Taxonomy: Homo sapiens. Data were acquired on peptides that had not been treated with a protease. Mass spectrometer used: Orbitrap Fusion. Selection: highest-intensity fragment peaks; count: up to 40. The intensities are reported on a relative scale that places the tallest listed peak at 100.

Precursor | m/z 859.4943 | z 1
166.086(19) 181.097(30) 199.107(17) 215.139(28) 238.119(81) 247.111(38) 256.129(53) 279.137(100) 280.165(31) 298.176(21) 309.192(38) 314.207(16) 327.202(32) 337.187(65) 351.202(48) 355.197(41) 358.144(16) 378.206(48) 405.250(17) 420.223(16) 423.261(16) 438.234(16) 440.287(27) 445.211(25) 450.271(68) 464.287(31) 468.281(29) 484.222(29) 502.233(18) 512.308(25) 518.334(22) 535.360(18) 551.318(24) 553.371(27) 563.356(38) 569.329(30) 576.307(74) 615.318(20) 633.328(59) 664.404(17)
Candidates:
1. LLGPTVM(+15.99)L 98%
Molecular formula: C39H70N8O11S
Precursor mass error: -1.7 ppm
Explained intensity: 54%
Backbone bonds with an ion: 4 of 7
Protein match: Protein KRI1 homolog (KRI1, Q8N9T8)
Protein's organism: Homo sapiens
Precursor neutral mass: 858.487 Da
Ion assignments: 279.137 [y2], 378.206 [y3], 576.307 [y5], 633.328 [y6], 215.139 [y2-CH4SO], 314.207 [y3-CH4SO], 512.308 [y5-CH4SO], 569.329 [y6-CH4SO], 615.318 [y6-H2O], 464.287 [b5-H2O], 563.356 [b6-H2O], 664.404 [b7-CH4SO], 238.119 [int GPT-H2O], 256.129 [int GPT], 280.165 [int PTV-H2O], 298.176 [int PTV], 355.197 [int GPTV], 445.211 [int PTVM(+15.99)]